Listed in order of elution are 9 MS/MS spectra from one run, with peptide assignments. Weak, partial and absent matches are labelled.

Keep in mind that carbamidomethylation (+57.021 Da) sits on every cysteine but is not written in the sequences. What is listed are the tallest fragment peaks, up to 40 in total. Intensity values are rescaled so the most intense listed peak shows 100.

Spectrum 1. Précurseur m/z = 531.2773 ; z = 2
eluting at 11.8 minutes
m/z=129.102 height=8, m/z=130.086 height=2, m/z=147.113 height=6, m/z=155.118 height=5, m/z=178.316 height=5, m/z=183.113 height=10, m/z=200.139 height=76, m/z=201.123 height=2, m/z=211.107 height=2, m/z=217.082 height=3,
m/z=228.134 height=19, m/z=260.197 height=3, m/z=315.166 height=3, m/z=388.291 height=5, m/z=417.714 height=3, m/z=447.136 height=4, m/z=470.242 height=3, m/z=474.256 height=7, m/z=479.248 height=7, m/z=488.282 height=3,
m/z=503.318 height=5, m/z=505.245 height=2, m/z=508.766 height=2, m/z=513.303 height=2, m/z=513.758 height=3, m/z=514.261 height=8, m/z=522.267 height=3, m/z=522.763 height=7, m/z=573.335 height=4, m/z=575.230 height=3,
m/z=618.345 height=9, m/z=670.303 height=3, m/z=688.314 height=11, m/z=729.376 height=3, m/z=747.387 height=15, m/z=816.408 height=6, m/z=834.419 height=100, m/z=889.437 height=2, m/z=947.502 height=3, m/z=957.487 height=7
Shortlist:
1. NLSEDDKLK: 99%
PTMs: none
Intensity explained: 81%
Cleavages seen: 8 of 8
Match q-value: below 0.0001
Fragment ions: 129.102: y1-H2O, 130.086: y1-NH3, 147.113: y1, 183.113: int LS-H2O, 200.139: a2, 201.123: int LS, 211.107: b2-NH3, 217.082: int SE, 228.134: b2, 260.197: y2, 315.166: b3, 388.291: y3, 417.714: y7++, 447.136: int SEDD, 474.256: y8++, 503.318: y4, 522.267: p-H2O++, 522.763: p-NH3++, 618.345: y5, 729.376: y6-H2O, 747.387: y6, 816.408: y7-H2O, 834.419: y7, 947.502: y8

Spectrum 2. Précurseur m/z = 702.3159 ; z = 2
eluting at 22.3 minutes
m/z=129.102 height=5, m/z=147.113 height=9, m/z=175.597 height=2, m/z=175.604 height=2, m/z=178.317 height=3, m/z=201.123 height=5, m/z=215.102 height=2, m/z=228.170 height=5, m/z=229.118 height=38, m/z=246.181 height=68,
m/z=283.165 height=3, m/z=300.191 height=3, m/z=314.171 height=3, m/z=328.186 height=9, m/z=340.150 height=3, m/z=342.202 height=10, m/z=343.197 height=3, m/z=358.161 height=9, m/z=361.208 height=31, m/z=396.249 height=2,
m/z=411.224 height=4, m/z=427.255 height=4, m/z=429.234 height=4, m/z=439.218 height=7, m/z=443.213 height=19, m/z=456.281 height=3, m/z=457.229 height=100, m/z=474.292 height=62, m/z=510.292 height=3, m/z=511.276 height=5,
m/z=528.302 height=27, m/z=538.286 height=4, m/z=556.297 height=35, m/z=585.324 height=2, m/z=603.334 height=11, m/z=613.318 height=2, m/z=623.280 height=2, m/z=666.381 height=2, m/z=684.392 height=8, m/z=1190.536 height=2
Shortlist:
1. ASPNLMMHCASGK: 60%
Fragment ions: 129.102: y1-H2O, 147.113: y1, 623.280: y11++

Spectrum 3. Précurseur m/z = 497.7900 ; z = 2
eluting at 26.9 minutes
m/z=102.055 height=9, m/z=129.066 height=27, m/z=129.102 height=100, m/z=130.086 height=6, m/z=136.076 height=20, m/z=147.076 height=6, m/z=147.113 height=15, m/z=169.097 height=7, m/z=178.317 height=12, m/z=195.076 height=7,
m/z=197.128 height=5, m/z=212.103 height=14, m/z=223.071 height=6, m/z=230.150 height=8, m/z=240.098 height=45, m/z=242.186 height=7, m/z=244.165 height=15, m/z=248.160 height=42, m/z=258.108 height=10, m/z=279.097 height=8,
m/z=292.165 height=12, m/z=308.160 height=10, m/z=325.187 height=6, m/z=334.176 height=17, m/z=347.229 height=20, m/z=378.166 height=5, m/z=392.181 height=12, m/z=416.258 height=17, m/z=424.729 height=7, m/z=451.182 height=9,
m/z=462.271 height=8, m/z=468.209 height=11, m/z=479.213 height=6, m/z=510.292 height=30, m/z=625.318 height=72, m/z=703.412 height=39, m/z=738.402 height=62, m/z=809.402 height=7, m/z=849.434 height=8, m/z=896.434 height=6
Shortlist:
1. YKGAIKPAF: 99%
PTMs: none
Intensity explained: 15%
Cleavages seen: 4 of 8
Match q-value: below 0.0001
Fragment ions: 136.076: immonium Y, 292.165: b2, 334.176: y3, 416.258: y8++, 462.271: y4, 703.412: y7

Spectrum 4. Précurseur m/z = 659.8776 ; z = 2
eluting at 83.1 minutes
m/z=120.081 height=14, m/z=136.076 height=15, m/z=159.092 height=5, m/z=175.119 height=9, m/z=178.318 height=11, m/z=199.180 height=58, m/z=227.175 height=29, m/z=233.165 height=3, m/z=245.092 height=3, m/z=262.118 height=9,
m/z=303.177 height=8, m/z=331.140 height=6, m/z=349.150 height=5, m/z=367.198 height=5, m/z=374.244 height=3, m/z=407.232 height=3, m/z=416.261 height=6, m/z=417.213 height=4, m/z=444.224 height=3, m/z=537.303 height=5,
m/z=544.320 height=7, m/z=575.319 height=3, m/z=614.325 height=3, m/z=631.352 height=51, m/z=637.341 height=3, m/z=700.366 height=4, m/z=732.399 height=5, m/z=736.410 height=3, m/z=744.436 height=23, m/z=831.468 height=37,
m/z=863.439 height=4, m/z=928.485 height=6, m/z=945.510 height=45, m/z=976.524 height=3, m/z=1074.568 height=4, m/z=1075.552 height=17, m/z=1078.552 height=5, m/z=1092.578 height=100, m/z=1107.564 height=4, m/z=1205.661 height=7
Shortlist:
1. IIFNSISQLQR: 99%
PTMs: none
Intensity explained: 84%
Cleavages seen: 10 of 10
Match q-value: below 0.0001
Fragment ions: 120.081: immonium F, 175.119: y1, 199.180: a2, 227.175: b2, 262.118: int FN, 303.177: y2, 331.140: int FNS-H2O, 349.150: int FNS, 374.244: b3, 407.232: y7-H2O++, 416.261: y3, 544.320: y4, 575.319: b5, 614.325: y5-NH3, 631.352: y5, 744.436: y6, 831.468: y7, 928.485: y8-NH3, 945.510: y8, 1074.568: y9-H2O, 1075.552: y9-NH3, 1092.578: y9, 1205.661: y10

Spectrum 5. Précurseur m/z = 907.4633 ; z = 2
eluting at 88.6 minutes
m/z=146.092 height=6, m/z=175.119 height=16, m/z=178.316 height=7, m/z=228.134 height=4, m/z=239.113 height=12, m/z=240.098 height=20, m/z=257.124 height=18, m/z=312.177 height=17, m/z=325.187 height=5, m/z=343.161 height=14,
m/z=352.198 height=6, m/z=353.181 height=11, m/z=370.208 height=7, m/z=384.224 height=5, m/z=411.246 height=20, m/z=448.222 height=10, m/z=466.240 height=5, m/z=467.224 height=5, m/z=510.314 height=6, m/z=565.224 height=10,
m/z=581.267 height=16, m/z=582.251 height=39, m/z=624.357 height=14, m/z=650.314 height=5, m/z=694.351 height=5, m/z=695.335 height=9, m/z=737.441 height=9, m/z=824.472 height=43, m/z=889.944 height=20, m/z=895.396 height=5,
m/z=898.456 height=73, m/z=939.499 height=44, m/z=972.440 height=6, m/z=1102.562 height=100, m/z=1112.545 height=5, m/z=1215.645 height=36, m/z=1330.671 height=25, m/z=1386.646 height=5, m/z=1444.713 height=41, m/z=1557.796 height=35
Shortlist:
1. QQLNDIYDSLNVVHR: 50%
2. QQLNDLYDSLNVVHR: 50%
Mass alone cannot separate the I and L versions.
Fragment ions for the first candidate: 175.119: y1, 228.134: int LN, 239.113: b2-H2O, 240.098: b2-NH3, 257.124: b2, 312.177: y2, 343.161: int LND, 352.198: b3-H2O, 353.181: b3-NH3, 370.208: b3, 411.246: y3, 466.240: b4-H2O, 467.224: b4-NH3, 510.314: y4, 581.267: b5-H2O, 582.251: b5-NH3, 624.357: y5, 694.351: b6-H2O, 695.335: b6-NH3, 737.441: y6, 824.472: y7, 898.456: p-H2O++, 939.499: y8, 972.440: b8-H2O, 1102.562: y9, 1215.645: y10, 1330.671: y11, 1386.646: b12-NH3, 1444.713: y12, 1557.796: y13

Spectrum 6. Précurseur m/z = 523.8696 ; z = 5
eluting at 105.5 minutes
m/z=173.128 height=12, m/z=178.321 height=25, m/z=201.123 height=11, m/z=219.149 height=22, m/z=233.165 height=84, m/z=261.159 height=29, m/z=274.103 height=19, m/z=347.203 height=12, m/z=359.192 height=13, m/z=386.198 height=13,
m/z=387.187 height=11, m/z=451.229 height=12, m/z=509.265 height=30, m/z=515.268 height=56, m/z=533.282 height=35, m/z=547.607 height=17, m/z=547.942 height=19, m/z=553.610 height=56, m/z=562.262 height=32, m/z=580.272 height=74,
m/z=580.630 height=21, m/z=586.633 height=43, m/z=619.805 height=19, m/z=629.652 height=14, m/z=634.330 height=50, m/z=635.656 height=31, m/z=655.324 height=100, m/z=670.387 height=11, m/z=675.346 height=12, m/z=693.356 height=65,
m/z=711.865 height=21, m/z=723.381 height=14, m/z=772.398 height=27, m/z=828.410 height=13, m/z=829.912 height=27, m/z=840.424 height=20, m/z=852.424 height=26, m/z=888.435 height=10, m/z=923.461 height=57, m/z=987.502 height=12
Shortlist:
1. EPNKELFVDWRPYLGHTWTAR: 90%
PTMs: none
Intensity explained: 55%
Cleavages seen: 9 of 20
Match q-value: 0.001
Fragment ions: 233.165: int LF-CO, 261.159: int LF, 347.203: y3, 386.198: y6++, 451.229: b4-H2O, 515.268: y12+++, 533.282: y4, 553.610: y13+++, 580.272: b5-H2O, 586.633: y14+++, 634.330: y5, 635.656: y15+++, 693.356: b6-H2O, 772.398: y12++, 828.410: y7, 829.912: y13++, 840.424: b7-H2O

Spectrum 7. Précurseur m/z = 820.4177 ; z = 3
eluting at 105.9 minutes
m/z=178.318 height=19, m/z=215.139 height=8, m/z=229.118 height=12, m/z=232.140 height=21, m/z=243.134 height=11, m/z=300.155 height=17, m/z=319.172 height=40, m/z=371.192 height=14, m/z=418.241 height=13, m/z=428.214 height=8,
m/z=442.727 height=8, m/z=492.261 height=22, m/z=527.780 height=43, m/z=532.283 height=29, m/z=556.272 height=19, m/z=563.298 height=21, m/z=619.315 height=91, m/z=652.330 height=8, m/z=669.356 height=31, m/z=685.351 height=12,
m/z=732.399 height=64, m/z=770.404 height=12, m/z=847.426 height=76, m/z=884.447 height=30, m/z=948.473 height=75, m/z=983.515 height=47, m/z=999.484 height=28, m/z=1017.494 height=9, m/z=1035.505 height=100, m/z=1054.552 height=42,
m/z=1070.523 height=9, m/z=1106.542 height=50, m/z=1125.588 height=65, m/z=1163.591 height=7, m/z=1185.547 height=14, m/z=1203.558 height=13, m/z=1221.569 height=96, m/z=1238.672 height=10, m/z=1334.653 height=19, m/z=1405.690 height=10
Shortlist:
1. LEGQQITGGVAAIDASTDISNVSGR: 99%
PTMs: none
Intensity explained: 85%
Cleavages seen: 21 of 24
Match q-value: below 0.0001
Fragment ions: 215.139: a2, 229.118: int ID, 232.140: y2, 243.134: b2, 300.155: b3, 319.172: y3, 371.192: int AAID, 418.241: y4, 428.214: b4, 532.283: y5, 556.272: b5, 619.315: y6, 652.330: b6-NH3, 669.356: b6, 732.399: y7, 770.404: b7, 847.426: y8, 884.447: b9, 948.473: y9, 983.515: b10, 1017.494: y10-H2O, 1035.505: y10, 1054.552: b11, 1106.542: y11, 1125.588: b12, 1203.558: y12-H2O, 1221.569: y12, 1238.672: b13, 1334.653: y13, 1405.690: y14

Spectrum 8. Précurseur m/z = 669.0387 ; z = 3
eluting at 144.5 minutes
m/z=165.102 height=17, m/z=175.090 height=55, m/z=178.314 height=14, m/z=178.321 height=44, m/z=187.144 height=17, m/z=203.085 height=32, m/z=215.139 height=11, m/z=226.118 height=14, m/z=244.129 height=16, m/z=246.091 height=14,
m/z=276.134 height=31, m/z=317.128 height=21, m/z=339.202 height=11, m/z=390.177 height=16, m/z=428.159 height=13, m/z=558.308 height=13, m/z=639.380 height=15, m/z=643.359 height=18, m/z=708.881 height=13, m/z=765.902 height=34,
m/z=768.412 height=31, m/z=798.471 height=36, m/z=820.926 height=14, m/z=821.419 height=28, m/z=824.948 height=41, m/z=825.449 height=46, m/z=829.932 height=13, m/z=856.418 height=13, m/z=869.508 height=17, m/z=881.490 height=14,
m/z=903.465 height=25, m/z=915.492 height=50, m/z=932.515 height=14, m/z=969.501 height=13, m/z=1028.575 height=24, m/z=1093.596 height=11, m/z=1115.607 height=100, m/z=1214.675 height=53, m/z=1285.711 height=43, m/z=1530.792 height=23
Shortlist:
1. AATLLEELASHAPAVLEAAK: 90%
PTMs: none
Intensity explained: 23%
Cleavages seen: 6 of 19
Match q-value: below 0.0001
Fragment ions: 226.118: b3-H2O, 244.129: b3, 339.202: b4-H2O, 768.412: y15++, 798.471: y8, 824.948: y16++, 825.449: y16++ isotope, 869.508: y9, 881.490: y17++, 1093.596: y11
Probably mixed in: AMFQNMAVSLFEHELIK (3+, m/z 670.01): 203.085: b2, 639.380: y5, 915.492: y7, 1028.575: y8, 1115.607: y9, 1214.675: y10, 1285.711: y11, 1530.792: y13

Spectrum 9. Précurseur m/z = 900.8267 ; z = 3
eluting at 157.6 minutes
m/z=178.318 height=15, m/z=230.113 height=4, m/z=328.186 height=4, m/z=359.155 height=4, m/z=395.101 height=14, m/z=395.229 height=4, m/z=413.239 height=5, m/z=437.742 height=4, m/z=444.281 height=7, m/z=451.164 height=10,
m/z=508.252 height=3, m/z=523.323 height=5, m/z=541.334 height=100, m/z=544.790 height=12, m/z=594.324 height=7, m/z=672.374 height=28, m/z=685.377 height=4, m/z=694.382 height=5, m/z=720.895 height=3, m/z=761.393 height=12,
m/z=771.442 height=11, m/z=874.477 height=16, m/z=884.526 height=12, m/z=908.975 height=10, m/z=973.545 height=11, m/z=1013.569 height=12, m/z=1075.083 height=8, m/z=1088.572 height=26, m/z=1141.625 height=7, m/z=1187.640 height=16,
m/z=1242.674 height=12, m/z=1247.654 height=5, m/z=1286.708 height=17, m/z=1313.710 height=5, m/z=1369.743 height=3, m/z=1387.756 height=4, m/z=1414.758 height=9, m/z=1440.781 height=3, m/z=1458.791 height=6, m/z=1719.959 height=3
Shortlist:
1. ALAHDGPVLVDVVTATQELVMPPSIK: 99%
PTMs: none
Intensity explained: 88%
Cleavages seen: 16 of 25
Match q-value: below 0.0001
Fragment ions: 230.113: int TQ, 328.186: int LVD, 359.155: int TQE, 395.229: int PPSI, 413.239: int VDVV, 437.742: b9++, 444.281: y4, 508.252: b5, 523.323: y5-H2O, 541.334: y5, 544.790: b11++, 594.324: b12++, 672.374: y6, 685.377: b14-H2O++, 694.382: b14++, 720.895: b15-H2O++, 761.393: b8, 771.442: y7, 874.477: b9, 884.526: y8, 908.975: b18++, 973.545: b10, 1013.569: y9, 1088.572: b11, 1141.625: y10, 1187.640: b12, 1242.674: y11, 1286.708: b13, 1313.710: y12, 1369.743: b14-H2O, 1387.756: b14, 1414.758: y13, 1440.781: b15-H2O, 1458.791: b15

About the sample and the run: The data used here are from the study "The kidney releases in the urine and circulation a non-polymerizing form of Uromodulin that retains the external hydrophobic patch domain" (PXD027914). Experimental condition: organism: Homo sapiens; method: Orbitrap Fusion Lumos, trypsin digest, EThcD. The digesting enzyme was trypsin. The spectra were recorded with HCD fragmentation.